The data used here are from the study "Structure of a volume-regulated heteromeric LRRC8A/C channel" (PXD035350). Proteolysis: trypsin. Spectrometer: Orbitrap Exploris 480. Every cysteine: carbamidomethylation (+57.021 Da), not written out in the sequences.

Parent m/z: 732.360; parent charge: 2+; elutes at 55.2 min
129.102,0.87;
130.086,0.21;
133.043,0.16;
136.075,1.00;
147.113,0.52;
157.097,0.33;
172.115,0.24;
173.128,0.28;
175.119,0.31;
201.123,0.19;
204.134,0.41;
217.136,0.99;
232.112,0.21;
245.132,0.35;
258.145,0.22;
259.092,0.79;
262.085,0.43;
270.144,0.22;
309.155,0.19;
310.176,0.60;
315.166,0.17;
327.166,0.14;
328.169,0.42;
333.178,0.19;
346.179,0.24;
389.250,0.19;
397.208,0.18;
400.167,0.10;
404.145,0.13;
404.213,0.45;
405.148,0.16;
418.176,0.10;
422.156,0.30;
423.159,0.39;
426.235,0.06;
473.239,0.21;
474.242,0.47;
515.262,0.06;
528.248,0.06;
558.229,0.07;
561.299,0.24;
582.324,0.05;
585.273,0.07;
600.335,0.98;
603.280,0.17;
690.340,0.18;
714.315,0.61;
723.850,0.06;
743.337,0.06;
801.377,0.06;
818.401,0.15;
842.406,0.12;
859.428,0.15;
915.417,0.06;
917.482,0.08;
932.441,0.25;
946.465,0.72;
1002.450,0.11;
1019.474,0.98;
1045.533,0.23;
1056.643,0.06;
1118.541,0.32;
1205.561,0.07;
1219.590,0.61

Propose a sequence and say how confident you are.
MITVSNQEGDTIR (confidence 99%)

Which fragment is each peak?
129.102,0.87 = n/a;
130.086,0.21 = n/a;
133.043,0.16 = n/a;
136.075,1.00 = n/a;
147.113,0.52 = n/a;
157.097,0.33 = n/a;
172.115,0.24 = n/a;
173.128,0.28 = n/a;
175.119,0.31 = y1;
201.123,0.19 = n/a;
204.134,0.41 = n/a;
217.136,0.99 = a2;
232.112,0.21 = n/a;
245.132,0.35 = b2;
258.145,0.22 = n/a;
259.092,0.79 = n/a;
262.085,0.43 = n/a;
270.144,0.22 = n/a;
309.155,0.19 = n/a;
310.176,0.60 = n/a;
315.166,0.17 = n/a;
327.166,0.14 = n/a;
328.169,0.42 = b3-H2O;
333.178,0.19 = n/a;
346.179,0.24 = b3;
389.250,0.19 = y3;
397.208,0.18 = n/a;
400.167,0.10 = n/a;
404.145,0.13 = n/a;
404.213,0.45 = n/a;
405.148,0.16 = n/a;
418.176,0.10 = n/a;
422.156,0.30 = n/a;
423.159,0.39 = n/a;
426.235,0.06 = n/a;
473.239,0.21 = n/a;
474.242,0.47 = n/a;
515.262,0.06 = n/a;
528.248,0.06 = n/a;
558.229,0.07 = n/a;
561.299,0.24 = y5;
582.324,0.05 = n/a;
585.273,0.07 = n/a;
600.335,0.98 = n/a;
603.280,0.17 = n/a;
690.340,0.18 = y6;
714.315,0.61 = n/a;
723.850,0.06 = precursor-NH3^2;
743.337,0.06 = n/a;
801.377,0.06 = y7-NH3;
818.401,0.15 = y7;
842.406,0.12 = n/a;
859.428,0.15 = n/a;
915.417,0.06 = y8-NH3;
917.482,0.08 = n/a;
932.441,0.25 = y8;
946.465,0.72 = n/a;
1002.450,0.11 = y9-NH3;
1019.474,0.98 = y9;
1045.533,0.23 = n/a;
1056.643,0.06 = n/a;
1118.541,0.32 = y10;
1205.561,0.07 = n/a;
1219.590,0.61 = y11